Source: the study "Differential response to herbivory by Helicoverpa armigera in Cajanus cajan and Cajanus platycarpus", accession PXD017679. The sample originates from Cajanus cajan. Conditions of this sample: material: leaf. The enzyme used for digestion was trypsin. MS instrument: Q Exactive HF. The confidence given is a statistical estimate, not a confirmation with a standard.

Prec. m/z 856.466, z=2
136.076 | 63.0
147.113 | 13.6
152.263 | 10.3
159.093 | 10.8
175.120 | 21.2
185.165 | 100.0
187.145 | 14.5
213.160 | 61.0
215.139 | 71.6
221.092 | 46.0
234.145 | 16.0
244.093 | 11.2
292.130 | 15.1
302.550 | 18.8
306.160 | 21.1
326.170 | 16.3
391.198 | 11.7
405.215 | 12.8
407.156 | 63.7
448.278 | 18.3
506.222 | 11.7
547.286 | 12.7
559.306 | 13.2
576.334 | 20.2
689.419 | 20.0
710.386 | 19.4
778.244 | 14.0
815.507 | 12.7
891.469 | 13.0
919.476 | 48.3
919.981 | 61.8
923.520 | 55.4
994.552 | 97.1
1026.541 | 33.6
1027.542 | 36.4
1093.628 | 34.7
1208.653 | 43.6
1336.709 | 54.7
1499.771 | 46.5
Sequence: VIYGADVASFLQTLSK
Match confidence: 99%
Mods: none | Molecular formula: C79H126N18O24 | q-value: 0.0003 | Protein match: Dihydrolipoamide acetyltransferase component of pyruvate dehydrogenase complex (KK1_007427, A0A151U5Y4) | Protein's organism: Cajanus cajan | Measured neutral mass: 1710.917 Da
Assigned peaks: imm. Y 136.076; y1 147.113; a2 185.165; int TL-CO 187.145; b2 213.160; int TL 215.139; int YG 221.092; y2 234.145; int GAD 244.093; int YGA 292.130; int IYGA 405.215; int YGAD 407.156; y4 448.278; y5-NH3 559.306; y5 576.334; y6 689.419; y8 923.520; y9 994.552; y10 1093.628; y11 1208.653; y13 1336.709; y14 1499.771